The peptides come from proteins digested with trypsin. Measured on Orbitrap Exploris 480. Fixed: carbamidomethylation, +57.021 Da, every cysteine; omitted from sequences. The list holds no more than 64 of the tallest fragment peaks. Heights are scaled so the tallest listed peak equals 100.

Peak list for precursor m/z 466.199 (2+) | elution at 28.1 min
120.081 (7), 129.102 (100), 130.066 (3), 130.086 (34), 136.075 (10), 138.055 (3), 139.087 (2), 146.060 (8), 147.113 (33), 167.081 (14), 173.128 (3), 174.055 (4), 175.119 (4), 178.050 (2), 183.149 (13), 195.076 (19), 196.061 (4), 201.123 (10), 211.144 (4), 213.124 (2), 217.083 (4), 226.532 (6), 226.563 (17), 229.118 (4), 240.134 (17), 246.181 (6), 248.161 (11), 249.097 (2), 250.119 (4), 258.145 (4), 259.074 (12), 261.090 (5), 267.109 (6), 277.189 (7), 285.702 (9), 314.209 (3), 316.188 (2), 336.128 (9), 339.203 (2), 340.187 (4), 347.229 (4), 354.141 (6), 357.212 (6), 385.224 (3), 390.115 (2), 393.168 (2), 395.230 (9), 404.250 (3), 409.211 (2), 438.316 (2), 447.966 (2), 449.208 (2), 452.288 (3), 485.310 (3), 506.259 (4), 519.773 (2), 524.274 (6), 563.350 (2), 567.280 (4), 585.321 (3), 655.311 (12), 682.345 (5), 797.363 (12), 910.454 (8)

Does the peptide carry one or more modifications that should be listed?
Yes, namely oxidation on M2.

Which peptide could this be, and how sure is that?
EM(+15.99)MEFTK (confidence 95%)

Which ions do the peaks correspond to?
120.08 Imm-F
129.10 y1-H2O
130.09 y1-NH3
147.11 y1
248.16 y2
259.07 b2-H2O
390.12 b3-H2O
393.17 y6-NH3++
395.23 y3
506.26 y4-H2O
524.27 y4
655.31 y5

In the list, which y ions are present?
y1, y2, y3, y4 and y5.

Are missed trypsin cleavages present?
Zero missed sites.